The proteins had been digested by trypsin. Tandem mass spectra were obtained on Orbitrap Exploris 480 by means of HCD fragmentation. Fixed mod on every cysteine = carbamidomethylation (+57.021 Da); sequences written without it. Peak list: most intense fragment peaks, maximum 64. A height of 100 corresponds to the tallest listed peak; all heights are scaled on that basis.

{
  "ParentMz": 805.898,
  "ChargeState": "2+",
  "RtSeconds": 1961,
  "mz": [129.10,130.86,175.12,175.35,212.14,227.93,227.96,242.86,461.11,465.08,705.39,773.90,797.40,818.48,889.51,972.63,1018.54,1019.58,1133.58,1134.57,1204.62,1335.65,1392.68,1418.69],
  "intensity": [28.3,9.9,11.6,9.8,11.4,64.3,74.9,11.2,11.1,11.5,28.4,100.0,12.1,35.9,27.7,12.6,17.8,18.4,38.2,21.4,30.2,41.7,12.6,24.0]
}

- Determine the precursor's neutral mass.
  It is 1609.781 Da, since (m/z − 1.00728) × 2 gives that value.

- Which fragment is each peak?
  175.12 [y1]; 705.39 [y7]; 818.48 [y8]; 889.51 [y9]; 1018.54 [y10]; 1133.58 [y11]; 1204.62 [y12]; 1335.65 [y13]; 1418.69 [y14-CH4SO]; 212.14 [b2-CH4SO]; 773.90 [p-CH4SO^2]

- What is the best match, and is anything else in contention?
  1. KM[+15.9949]MADEALSSGLVSR, 0.95
2. KMM[+15.9949]ADEALSSGLVSR, 0.05
These differ only in where the modification sits.

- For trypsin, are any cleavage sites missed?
  Yes: after K1 (1 in all).

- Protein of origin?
  Delta(3,5)-Delta(2,4)-dienoyl-CoA isomerase, mitochondrial (GW7_16707, G5AMA5, Heterocephalus glaber), residues 227 to 241 (not unique: other genes encoding it, 1).